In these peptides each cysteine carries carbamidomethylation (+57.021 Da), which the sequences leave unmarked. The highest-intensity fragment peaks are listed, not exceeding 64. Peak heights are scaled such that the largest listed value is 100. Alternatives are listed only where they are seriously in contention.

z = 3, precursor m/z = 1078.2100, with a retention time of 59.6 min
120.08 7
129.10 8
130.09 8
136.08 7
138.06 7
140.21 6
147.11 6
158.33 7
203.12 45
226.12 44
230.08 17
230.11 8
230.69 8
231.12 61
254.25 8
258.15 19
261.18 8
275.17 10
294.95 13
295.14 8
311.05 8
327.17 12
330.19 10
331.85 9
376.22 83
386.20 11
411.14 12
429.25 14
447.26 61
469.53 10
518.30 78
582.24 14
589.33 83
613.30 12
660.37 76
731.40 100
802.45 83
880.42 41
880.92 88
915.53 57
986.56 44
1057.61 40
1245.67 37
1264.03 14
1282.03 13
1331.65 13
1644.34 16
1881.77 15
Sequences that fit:
- MVVPTQSAQGTVIGSSPQMSGMAALAAAAAATQK as its M+1 isotope 85%
- another sequence or form 15%
Mods: none; Elemental formula: C135H231N39O46S3; Calculated mass: 3230.6098 Da; Share of listed intensity explained: 73%; Backbone bonds with an ion: 15 of 33; Protein: Host cell factor 1 (HCFC1, P51610); Position in protein: 525-558; Species: Homo sapiens
Annotation: 731.40 = y(8) | 376.22 = y(3) | 589.33 = y(6) | 802.45 = y(9) | 518.30 = y(5) | 660.37 = y(7) | 447.26 = y(4) | 231.12 = b(2) | 915.53 = y(10) | 203.12 = a(2) | 226.12 = PQ internal | 986.56 = y(11) | 1057.61 = y(12) | 1245.67 = y(14) | 258.15 = y(2)-NH3 | 429.25 = y(4)-H2O | 613.30 = PTQSAQ internal | 327.17 = PTQ internal | 330.19 = b(3) | 275.17 = y(2) | 129.10 = y(1)-H2O | 130.09 = y(1)-NH3 | 230.11 = TQ internal | 147.11 = y(1)

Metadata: Species of origin: Homo sapiens. The enzyme used for digestion was trypsin. Spectra were acquired by HCD fragmentation.